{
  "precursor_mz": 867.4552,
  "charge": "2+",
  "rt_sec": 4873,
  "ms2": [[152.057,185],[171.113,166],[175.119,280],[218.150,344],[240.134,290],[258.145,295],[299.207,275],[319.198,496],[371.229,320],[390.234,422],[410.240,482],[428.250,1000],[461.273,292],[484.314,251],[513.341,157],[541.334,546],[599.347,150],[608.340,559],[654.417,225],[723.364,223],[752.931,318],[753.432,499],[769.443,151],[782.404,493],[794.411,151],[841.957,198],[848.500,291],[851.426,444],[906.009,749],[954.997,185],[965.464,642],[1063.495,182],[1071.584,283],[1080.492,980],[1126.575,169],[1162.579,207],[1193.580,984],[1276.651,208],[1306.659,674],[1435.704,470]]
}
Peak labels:
b2	171.113
y2	218.150
int(KE-H2O)	240.134
int(KE)	258.145
b3	299.207
y3	319.198
int(KEL)	371.229
y4	390.234
b4-H2O	410.240
b4	428.250
y5	461.273
int(KELL)	484.314
a5	513.341
b5	541.334
y6	608.340
b6	654.417
y7	723.364
b7	769.443
y15^2	782.404
y8	794.411
y9	851.426
y10	965.464
y11	1080.492
b11	1126.575
y12	1193.580
y13	1306.659
y14	1435.704
Possible peptides: {"AVKELLDNGADFAATAK": "very strong, 99%"}
Mass error: -2.1 ppm | Share of listed intensity explained: 75% | Protein's organism: Ruegeria pomeroyi | Observed mass: 1732.896 Da

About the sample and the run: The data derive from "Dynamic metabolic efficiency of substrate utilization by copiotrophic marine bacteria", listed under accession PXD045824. The study's record names Alteromonas macleodii and Ruegeria pomeroyi DSS-3. Proteolysis: trypsin. Measured on Orbitrap Fusion.